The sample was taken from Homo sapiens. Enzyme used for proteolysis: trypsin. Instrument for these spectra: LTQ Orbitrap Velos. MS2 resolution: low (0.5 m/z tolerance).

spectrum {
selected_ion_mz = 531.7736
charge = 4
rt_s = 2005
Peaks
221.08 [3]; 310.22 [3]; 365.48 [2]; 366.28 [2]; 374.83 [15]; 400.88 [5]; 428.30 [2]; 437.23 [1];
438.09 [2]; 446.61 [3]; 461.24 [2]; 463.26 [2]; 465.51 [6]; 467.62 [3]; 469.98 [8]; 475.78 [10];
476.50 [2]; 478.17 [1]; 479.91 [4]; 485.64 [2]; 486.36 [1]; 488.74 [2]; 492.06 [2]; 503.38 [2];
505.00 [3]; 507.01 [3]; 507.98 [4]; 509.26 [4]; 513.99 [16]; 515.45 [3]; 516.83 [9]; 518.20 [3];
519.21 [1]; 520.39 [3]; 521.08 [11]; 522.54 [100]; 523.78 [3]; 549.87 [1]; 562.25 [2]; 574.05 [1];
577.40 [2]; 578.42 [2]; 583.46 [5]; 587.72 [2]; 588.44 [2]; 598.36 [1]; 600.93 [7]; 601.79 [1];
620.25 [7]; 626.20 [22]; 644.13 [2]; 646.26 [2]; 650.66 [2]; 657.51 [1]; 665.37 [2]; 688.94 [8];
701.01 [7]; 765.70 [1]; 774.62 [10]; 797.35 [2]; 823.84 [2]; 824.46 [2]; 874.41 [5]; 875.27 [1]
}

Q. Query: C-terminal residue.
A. Arginine, i.e. R.

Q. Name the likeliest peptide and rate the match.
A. TFKTVFAEHISDEC[+57.0215]KRR - firm

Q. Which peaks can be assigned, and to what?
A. 221.08: a2+ | 310.22: y4++ | 374.83: y5++ | 475.78: y7++ | 516.83: y12+++ | 522.54: b9-H2O++ | 577.40: b5+ | 587.72: b10++ | 600.93: y9++ | 626.20: y15+++ | 665.37: y10++ | 688.94: b12++ | 701.01: y11++ | 774.62: y12++ | 823.84: y13++ | 874.41: y14++

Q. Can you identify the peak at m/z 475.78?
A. The signal at m/z 475.78 is annotated y7++: the last 7 residues (SDECKRR), charge 2+.

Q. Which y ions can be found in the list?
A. y4, y5, y7, y9, y10, y11, y12, y13, y14 and y15.

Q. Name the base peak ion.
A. m/z 522.54 represents b9-H2O++, namely the first 9 residues (TFKTVFAEH), charge 2+ after loss of water.